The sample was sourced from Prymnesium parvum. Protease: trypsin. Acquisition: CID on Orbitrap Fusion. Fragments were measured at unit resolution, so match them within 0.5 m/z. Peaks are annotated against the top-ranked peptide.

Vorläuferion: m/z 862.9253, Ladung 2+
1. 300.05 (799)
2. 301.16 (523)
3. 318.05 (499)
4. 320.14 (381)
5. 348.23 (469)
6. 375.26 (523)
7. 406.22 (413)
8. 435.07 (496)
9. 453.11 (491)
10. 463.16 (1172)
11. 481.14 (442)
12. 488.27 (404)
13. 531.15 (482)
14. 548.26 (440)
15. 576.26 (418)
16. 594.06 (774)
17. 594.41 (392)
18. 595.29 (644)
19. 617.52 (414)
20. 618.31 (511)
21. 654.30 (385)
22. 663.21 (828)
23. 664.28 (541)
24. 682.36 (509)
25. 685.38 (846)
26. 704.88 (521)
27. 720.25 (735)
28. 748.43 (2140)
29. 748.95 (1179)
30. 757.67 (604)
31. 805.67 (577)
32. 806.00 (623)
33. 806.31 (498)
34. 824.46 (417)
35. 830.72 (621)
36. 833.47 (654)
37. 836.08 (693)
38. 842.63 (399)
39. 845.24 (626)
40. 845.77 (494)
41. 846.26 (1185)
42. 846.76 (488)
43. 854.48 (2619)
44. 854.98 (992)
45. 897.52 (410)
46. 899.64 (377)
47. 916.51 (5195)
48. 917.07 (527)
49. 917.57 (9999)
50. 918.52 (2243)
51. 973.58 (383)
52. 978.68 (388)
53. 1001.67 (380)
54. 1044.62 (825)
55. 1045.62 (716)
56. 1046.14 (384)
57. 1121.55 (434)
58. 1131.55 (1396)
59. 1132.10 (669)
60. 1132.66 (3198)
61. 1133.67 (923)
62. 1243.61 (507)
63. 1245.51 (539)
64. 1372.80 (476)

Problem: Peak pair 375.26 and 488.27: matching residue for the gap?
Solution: Difference 113.01, in line with leucine or isoleucine (L/I) (residue mass 113.08).

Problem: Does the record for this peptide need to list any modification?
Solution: No modifications to list.

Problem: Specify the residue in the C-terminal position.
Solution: Arginine (R)

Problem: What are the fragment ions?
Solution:
  375.26 y3 +ISR
  488.27 y4 +I
  617.52 y5 +E
  748.43 y6 +M
  916.51 y8 +PA
  1044.62 y9 +K
  1131.55 y10 +S
  318.05 b3 +DDS
  481.14 b4 +Y
  594.41 b5 +L
  300.05 b3-18
  463.16 b4-18
  576.26 b5-18
  663.21 b6-18
  453.11 a4

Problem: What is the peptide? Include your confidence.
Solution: DDSYLSKPAMEIISR
Certainty: confident, 99%
Other candidates: nothing close

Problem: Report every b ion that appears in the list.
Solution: b3, b4 and b5.

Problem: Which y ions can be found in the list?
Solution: y3, y4, y5, y6, y8, y9 and y10.